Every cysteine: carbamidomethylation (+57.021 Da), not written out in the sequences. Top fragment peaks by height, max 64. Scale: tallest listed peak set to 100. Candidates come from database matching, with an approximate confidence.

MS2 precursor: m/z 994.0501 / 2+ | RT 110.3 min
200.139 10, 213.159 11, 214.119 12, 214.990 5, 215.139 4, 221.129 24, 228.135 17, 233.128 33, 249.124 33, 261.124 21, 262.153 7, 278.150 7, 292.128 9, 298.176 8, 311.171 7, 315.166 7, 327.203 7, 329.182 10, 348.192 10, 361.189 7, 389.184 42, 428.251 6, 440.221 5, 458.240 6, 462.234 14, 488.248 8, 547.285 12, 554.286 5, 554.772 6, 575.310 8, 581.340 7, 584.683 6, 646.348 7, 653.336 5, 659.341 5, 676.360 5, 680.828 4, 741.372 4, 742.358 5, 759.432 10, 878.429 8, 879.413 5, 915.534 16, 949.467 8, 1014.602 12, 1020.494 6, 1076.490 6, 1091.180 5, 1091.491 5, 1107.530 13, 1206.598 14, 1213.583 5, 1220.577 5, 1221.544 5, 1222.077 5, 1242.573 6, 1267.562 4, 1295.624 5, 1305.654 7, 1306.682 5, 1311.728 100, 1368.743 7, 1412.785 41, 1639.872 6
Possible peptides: {"TFVNITPAEVGVLVGK(lac)DR": "70%"}
Precursor neutral mass: 1986.086 Da
Fragment assignments:
200.139 10 internal NI-28, 213.159 11 internal VL, 214.119 12 internal VN, 214.990 5 unknown, 215.139 4 internal IT, 221.129 24 a2, 228.135 17 internal NI, 233.128 33 unknown, 249.124 33 b2, 261.124 21 unknown, 262.153 7 unknown, 278.150 7 unknown, 292.128 9 unknown, 298.176 8 unknown, 311.171 7 internal NIT-18, 315.166 7 unknown, 327.203 7 internal VNI, 329.182 10 internal NIT, 348.192 10 b3, 361.189 7 internal FVN, 389.184 42 unknown, 428.251 6 internal VNIT, 440.221 5 unknown, 458.240 6 unknown, 462.234 14 b4, 488.248 8 unknown, 547.285 12 y4, 554.286 5 unknown, 554.772 6 unknown, 575.310 8 b5, 581.340 7 unknown, 584.683 6 unknown, 646.348 7 y5, 653.336 5 unknown, 659.341 5 b6-17, 676.360 5 b6, 680.828 4 unknown, 741.372 4 unknown, 742.358 5 unknown, 759.432 10 y6, 878.429 8 unknown, 879.413 5 unknown, 915.534 16 y8, 949.467 8 unknown, 1014.602 12 y9, 1020.494 6 unknown, 1076.490 6 unknown, 1091.180 5 unknown, 1091.491 5 unknown, 1107.530 13 unknown, 1206.598 14 unknown, 1213.583 5 unknown, 1220.577 5 unknown, 1221.544 5 unknown, 1222.077 5 unknown, 1242.573 6 unknown, 1267.562 4 unknown, 1295.624 5 unknown, 1305.654 7 unknown, 1306.682 5 unknown, 1311.728 100 y12, 1368.743 7 unknown, 1412.785 41 y13, 1639.872 6 y15

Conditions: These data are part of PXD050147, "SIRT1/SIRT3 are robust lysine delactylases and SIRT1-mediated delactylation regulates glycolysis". This one is from Homo sapiens. The sample: strain: HepG2; material: cells; health: hepatoblastoma; genotype: SIRT1 knockout; extract: lysine lactylation peptide enrichment (pan anti-Kla). Digestion was done with trypsin. Recorded with HCD fragmentation (instrument: Q Exactive HF).